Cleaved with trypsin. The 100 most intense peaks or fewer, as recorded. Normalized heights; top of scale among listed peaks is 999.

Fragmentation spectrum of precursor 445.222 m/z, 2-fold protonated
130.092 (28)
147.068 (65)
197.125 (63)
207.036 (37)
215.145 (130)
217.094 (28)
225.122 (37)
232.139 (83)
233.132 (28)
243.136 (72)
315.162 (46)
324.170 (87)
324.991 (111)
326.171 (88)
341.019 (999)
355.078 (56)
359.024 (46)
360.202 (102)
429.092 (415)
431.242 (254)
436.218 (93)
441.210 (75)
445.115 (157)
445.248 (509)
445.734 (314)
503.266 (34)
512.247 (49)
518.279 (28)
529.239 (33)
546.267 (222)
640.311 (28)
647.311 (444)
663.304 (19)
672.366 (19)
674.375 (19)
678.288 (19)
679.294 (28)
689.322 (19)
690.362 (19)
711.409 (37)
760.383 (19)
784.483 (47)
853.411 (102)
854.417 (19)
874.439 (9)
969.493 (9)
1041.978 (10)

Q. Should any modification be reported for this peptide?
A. No, none to report.

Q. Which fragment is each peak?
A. 225.122 b(2)-H2O; 232.139 y(2); 243.136 b(2); 315.162 y(6)-H2O++; 326.171 b(3)-H2O; 360.202 y(3); 431.242 y(4); 436.218 precursor-H2O++; 512.247 b(5)-H2O; 529.239 y(5)-NH3; 546.267 y(5); 647.311 y(6); 760.383 y(7)

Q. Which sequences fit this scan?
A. ELTDAQGR
P(correct): 99%

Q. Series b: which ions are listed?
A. b2.

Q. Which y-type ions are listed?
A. y2, y3, y4, y5, y6 and y7.

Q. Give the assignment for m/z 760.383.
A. m/z 760.383 = y(7); the last 7 residues (LTDAQGR), charge 1+.